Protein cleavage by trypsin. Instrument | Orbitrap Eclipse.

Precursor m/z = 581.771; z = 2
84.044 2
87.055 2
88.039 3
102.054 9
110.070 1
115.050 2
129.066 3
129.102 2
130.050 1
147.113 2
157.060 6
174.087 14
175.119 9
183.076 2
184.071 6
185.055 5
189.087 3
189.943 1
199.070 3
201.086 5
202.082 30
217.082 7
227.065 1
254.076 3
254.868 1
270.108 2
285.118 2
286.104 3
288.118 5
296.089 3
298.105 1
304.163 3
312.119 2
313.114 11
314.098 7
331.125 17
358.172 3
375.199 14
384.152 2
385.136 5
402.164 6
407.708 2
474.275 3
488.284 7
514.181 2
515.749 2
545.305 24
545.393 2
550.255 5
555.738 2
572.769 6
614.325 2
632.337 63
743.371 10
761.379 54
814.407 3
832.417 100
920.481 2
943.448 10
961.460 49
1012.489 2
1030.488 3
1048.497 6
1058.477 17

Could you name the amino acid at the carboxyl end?
Arginine, symbol R.

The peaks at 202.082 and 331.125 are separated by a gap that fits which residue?
It works out to 129.043, which fits glutamate (E) (residue mass 129.043).

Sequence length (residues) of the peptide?
The peptide is 11 residues long.

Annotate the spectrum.
  84.044 Imm-E-H2O
  87.055 a1
  102.054 Imm-E
  174.087 a2
  175.119 y1
  183.076 int. EA-H2O
  184.071 b2-H2O
  185.055 b2-NH3
  189.087 int. SE-CO
  199.070 int. SE-H2O
  201.086 int. EA
  202.082 b2
  217.082 int. SE
  270.108 int. SEA-H2O
  288.118 int. SEA
  304.163 y2
  313.114 b3-H2O
  314.098 b3-NH3
  331.125 b3
  358.172 y3-NH3
  375.199 y3
  384.152 b4-H2O
  385.136 b4-NH3
  402.164 b4
  407.708 y8-H2O²⁺
  488.284 y4
  514.181 b5-NH3
  515.749 y10-H2O²⁺
  545.305 y5
  572.769 precursor-H2O²⁺
  614.325 y6-H2O
  632.337 y6
  743.371 y7-H2O
  761.379 y7
  814.407 y8-H2O
  832.417 y8
  943.448 y9-H2O
  961.460 y9
  1030.488 y10-H2O
  1048.497 y10

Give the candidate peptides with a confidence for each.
{"NSEAESGIAER": "secure"}